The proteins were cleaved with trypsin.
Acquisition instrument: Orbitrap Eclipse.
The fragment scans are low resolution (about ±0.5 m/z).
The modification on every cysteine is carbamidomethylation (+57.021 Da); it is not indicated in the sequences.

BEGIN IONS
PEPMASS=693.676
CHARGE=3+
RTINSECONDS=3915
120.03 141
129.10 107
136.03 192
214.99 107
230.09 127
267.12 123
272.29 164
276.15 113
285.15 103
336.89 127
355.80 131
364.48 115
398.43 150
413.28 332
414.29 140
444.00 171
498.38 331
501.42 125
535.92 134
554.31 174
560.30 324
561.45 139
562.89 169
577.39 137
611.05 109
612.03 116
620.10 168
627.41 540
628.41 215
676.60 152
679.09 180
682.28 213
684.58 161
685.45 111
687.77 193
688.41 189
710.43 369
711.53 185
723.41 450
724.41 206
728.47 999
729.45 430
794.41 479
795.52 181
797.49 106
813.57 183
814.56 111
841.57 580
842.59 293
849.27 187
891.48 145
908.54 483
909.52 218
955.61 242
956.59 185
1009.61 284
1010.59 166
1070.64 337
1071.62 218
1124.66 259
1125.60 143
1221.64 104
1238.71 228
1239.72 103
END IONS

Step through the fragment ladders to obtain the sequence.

The neutral mass of the precursor (m/z 693.676, 3+) is 2078.006 Da.

y series, read from the C-terminus, starting from water plus a proton (19.018):
y2 276.15: +257.13 = maybe A + W, or C(+57.02) + P, or E + K/Q, or R + T; order not shown
y3 413.28: +137.13 = H
y4 560.30: +147.02 = F
y5 723.41: +163.11 = Y
y6 794.41: +71.00 = A
y7 908.54: +114.13 = N
y8 1009.61: +101.07 = T
y9 1124.66: +115.05 = D
y10 1238.71: +114.05 = N
How far from the last y ion to MH+? 840.30 = an open gap

Series: b; read from: N-terminus; start: a proton (1.007):
b2 272.29: +271.28 = maybe D + R; order not shown
b4 498.38: +226.09 = maybe E + P, or L/I + L/I; order not shown
b5 627.41: +129.03 = E
b6 728.47: +101.06 = T
b7 841.57: +113.10 = L/I
b8 955.61: +114.04 = N
b9 1070.64: +115.03 = D

Together the steps give [271.28][226.09]ETLNDTNAYFH[257.13], with each open stretch written as its mass. Read L as L or I.

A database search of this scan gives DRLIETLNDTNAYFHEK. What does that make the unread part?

Gap 271.28 -> DR (271.128)
Gap 226.09 -> LI (226.168)
Gap 257.13 -> EK (257.138)
The peptide's calculated mass is 2078.007 Da.

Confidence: 0.99
Fragment assignments: 120.03 Imm-F | 136.03 Imm-Y | 272.29 b2+ | 276.15 y2+ | 413.28 y3+ | 498.38 b4+ | 535.92 b9++ | 560.30 y4+ | 561.45 y4+ iso1 | 562.89 y9++ | 577.39 b10-H2O++ | 620.10 y10++ | 627.41 b5+ | 628.41 b5+ iso1 | 676.60 y11++ | 679.09 b12++ | 687.77 parent-H2O+++ | 710.43 b6-H2O+ | 711.53 b6-H2O+ iso1 | 723.41 y5+ | 724.41 y5+ iso1 | 728.47 b6+ | 729.45 b6+ iso1 | 794.41 y6+ | 795.52 y6+ iso1 | 813.57 a7+ | 841.57 b7+ | 842.59 b7+ iso1 | 891.48 y7-NH3+ | 908.54 y7+ | 909.52 y7+ iso1 | 955.61 b8+ | 956.59 b8+ iso1 | 1009.61 y8+ | 1010.59 y8+ iso1 | 1070.64 b9+ | 1071.62 b9+ iso1 | 1124.66 y9+ | 1125.60 y9+ iso1 | 1221.64 y10-NH3+ | 1238.71 y10+ | 1239.72 y10+ iso1